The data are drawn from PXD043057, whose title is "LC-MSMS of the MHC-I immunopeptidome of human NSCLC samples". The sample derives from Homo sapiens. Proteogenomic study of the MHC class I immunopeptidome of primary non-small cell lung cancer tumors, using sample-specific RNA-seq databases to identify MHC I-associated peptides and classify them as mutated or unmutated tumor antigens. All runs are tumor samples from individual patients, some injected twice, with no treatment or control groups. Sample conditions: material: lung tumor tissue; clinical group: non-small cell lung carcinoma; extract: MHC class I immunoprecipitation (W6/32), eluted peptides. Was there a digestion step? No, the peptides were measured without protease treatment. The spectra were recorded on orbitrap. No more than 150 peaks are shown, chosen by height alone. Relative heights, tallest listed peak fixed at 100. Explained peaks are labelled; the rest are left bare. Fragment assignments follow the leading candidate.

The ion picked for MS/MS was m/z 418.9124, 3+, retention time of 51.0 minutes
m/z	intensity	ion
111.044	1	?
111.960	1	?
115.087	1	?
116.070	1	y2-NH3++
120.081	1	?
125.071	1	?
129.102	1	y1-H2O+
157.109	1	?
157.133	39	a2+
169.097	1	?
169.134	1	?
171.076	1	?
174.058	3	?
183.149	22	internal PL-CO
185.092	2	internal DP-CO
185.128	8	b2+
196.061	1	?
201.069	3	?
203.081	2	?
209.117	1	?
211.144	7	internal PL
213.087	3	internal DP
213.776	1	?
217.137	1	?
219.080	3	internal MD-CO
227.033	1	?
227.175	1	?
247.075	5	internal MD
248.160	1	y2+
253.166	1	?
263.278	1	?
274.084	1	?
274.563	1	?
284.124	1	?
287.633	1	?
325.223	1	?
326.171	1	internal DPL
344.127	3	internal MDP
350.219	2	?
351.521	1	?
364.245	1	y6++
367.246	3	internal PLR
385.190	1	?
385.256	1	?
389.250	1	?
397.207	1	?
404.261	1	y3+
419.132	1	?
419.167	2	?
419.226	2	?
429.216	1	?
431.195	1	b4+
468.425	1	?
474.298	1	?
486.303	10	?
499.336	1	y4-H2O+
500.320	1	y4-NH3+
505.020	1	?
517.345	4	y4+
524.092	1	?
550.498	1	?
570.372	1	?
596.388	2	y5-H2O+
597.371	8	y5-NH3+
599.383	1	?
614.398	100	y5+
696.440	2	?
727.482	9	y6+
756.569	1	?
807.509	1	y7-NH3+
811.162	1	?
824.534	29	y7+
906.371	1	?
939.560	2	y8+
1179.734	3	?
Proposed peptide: AIMDPLPLRTK
Match confidence: confident, 99%
Not ruled out: none
Mods: none; Elemental formula: C56H99N15O15S; Calculated mass: 1253.7166 Da; Error: -1.0 ppm; Matched intensity: 83%; Bonds covered: 8 of 10; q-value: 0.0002; Observed mass: 1253.715 Da; Stretches of unproven order: A1-I2, T10-K11